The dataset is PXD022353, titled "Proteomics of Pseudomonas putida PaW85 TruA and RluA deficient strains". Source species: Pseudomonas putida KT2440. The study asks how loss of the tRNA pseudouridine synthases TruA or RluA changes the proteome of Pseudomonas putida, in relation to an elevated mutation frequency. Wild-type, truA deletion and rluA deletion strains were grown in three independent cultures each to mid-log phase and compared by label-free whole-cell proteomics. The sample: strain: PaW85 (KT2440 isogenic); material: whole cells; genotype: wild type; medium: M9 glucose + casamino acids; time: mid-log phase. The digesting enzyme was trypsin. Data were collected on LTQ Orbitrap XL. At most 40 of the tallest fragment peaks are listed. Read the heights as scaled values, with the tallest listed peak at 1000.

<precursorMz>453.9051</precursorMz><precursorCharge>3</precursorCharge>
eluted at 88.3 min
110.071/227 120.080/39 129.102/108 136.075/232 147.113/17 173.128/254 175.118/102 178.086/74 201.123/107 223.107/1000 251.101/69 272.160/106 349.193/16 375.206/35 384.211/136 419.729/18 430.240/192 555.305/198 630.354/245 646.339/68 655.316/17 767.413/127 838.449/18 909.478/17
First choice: SYSLAAHSLPSAR (confident, 99%)
Modifications: none; Chemical formula: C59H94N18O19; Calculated mass: 1358.6943 Da; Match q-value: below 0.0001; Protein match: DNA topoisomerase 4 subunit A (parC, Q88DB5)
Assignments:
ion	m/z
immonium H	110.071
immonium Y	136.075
int SL-CO	173.128
y1	175.118
int SL	201.123
a2	223.107
b2	251.101
int SLA	272.160
y7-H2O^2	375.206
y7^2	384.211
y8^2	419.729
y4	430.240
y11^2	555.305
y6	630.354
y7	767.413
y8	838.449
y9	909.478